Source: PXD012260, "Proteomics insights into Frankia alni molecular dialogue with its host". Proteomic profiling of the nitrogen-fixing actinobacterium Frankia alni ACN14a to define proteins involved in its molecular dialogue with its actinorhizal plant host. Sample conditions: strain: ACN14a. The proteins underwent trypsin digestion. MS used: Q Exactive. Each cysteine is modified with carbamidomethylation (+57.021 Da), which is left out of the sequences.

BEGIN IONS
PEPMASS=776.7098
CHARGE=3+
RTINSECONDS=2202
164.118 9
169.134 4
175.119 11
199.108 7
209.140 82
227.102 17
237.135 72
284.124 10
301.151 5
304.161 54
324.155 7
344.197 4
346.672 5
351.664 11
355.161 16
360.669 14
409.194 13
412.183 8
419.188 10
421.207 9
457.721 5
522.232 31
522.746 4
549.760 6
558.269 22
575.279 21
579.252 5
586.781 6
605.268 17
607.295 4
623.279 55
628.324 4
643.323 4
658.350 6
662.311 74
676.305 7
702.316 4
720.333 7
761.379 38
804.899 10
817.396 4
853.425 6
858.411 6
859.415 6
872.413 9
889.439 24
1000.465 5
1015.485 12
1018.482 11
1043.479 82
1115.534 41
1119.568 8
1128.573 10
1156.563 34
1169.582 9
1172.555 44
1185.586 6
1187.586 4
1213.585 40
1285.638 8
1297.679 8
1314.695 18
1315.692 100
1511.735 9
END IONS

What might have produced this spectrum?
RSYDTPPPEIGPEQVSGVDER
Assignment confidence: 0.99
Runners-up: nothing close

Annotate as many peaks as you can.
175.119 y1, 199.108 TP internal, 227.102 PE internal, 284.124 GPE internal, 304.161 y2, 324.155 PPE internal, 351.664 b6-H2O++, 355.161 PEQ internal, 360.669 b6++, 409.194 b7++, 412.183 GPEQ internal, 419.188 y3, 421.207 PPPE internal, 457.721 b8++, 522.232 b4, 549.760 y10-NH3++, 558.269 y10++, 575.279 y5, 586.781 y11++, 605.268 b5-H2O, 607.295 b11++, 623.279 b5, 643.323 y12++, 662.311 y6, 702.316 b6-H2O, 720.333 b6, 761.379 y7, 804.899 y15++, 853.425 y16++, 872.413 y8-NH3, 889.439 y8, 1000.465 y9-H2O, 1015.485 a9, 1018.482 y9, 1043.479 b9, 1115.534 y10, 1128.573 a10, 1156.563 b10, 1172.555 y11, 1185.586 a11, 1213.585 b11, 1285.638 y12, 1511.735 y14

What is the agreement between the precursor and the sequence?
m/z (calc) = 776.7083; error = +2.0 ppm.